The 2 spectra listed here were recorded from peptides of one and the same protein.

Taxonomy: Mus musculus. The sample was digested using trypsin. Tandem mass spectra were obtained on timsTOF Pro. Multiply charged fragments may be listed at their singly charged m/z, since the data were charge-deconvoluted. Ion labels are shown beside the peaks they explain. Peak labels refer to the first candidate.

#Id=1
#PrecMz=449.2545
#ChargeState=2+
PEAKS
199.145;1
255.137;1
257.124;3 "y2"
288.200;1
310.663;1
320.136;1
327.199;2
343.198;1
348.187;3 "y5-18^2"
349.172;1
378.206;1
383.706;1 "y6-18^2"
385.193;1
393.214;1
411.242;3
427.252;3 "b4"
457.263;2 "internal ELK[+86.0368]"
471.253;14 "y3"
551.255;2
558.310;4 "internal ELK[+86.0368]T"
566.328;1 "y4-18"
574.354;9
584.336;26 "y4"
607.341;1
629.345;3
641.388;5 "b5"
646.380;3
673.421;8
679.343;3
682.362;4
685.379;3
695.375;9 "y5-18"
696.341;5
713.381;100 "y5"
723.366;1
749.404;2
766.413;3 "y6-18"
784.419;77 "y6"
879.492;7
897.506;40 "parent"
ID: LAELK[+86.0368]TH (confidence 90%)

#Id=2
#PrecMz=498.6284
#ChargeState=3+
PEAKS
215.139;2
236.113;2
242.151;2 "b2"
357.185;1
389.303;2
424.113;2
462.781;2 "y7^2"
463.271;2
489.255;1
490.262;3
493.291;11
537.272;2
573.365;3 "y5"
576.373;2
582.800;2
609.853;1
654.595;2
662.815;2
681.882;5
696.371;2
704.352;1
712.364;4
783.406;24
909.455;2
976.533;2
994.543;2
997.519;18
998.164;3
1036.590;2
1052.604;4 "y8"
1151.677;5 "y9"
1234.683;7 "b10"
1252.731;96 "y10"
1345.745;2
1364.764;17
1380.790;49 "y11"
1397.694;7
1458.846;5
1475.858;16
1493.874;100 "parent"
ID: IQTVQHK[+86.0368]LAELK (confidence 90%)

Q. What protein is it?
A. Long-chain specific acyl-CoA dehydrogenase, mitochondrial (Acadl, P51174).

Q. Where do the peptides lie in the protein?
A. IQTVQHKLAELK (327-338), LAELKTH (334-340).

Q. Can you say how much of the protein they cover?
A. That is 14 of 430 residues, so 3%.